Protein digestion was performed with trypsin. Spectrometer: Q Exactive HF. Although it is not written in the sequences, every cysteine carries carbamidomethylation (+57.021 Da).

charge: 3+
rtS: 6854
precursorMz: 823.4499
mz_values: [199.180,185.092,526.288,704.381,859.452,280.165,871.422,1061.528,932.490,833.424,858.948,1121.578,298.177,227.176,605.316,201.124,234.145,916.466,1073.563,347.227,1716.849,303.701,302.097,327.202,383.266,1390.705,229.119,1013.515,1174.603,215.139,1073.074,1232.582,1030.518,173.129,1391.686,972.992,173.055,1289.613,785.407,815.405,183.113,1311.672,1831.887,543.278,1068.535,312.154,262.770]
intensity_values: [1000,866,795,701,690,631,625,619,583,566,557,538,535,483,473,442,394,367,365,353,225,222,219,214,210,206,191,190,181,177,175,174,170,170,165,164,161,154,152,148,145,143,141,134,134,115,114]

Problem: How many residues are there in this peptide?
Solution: 22 amino acid residues.

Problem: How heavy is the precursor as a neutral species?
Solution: Mass (neutral) 2467.328 Da, computed as (m/z − 1.00728) × 3.

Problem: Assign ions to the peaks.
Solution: 173.129 -> internal SI-CO, 183.113 -> internal SI-H2O, 185.092 -> internal PS, 199.180 -> a2, 201.124 -> internal SI, 227.176 -> b2, 229.119 -> internal ID, 234.145 -> y2, 280.165 -> internal LPS-H2O, 298.177 -> internal LPS, 327.202 -> internal PTK, 347.227 -> y3, 526.288 -> internal PSIID, 543.278 -> internal PTKTD, 605.316 -> y5, 704.381 -> y6, 815.405 -> y7-H2O, 833.424 -> y7, 858.948 -> y15^2+, 859.452 -> y15^2+ isotope, 916.466 -> y16^2+, 932.490 -> y8, 972.992 -> y17^2+, 1061.528 -> y9, 1073.074 -> y19^2+, 1121.578 -> y20^2+, 1174.603 -> y10, 1390.705 -> y12, 1831.887 -> y16

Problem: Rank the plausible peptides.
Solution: {"ILPSIIDPTKTDLEVEVEELSK": "confident, 99%"}